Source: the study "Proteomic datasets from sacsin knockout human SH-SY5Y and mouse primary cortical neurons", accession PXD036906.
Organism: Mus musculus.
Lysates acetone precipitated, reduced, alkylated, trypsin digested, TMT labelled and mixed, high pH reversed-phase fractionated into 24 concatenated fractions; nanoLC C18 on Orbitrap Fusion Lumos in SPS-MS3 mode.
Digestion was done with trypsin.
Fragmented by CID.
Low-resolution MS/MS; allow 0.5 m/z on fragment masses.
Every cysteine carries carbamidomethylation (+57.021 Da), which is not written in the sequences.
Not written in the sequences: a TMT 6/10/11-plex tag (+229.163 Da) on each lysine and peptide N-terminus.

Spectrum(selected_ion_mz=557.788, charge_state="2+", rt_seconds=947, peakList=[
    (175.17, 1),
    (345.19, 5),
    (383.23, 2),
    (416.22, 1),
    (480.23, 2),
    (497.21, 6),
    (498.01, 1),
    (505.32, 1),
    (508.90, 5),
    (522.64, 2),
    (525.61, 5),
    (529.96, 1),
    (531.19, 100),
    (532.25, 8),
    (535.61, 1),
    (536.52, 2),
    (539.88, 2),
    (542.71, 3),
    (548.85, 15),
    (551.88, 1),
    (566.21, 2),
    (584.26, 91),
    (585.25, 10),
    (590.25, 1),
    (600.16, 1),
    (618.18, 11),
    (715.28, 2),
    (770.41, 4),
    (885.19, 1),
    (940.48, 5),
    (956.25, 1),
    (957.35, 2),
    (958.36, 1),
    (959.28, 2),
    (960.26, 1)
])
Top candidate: DADSPPQR, 0.99
PTMs: only the fixed ones
Molecular formula: C43[13C]4H76N13[15N]O17
Explained intensity: 86%
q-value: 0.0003
Protein match: LON peptidase N-terminal domain and ring finger 2 (Lonrf2, F6ZE64)
Neutral mass: 1113.561 Da
Order not fixed by the main ion series: A2-D3, P6-Q7
Annotated peaks: y4 = 497.21 | y5 = 584.26 | y7 = 770.41 | b1 = 345.19 | b3 = 531.19 | b4 = 618.18 | b5 = 715.28 | b7 = 940.48 | y4-NH3 = 480.23 | precursor-H2O^2+ = 548.85 | b3 13C = 532.25 | y5 13C = 585.25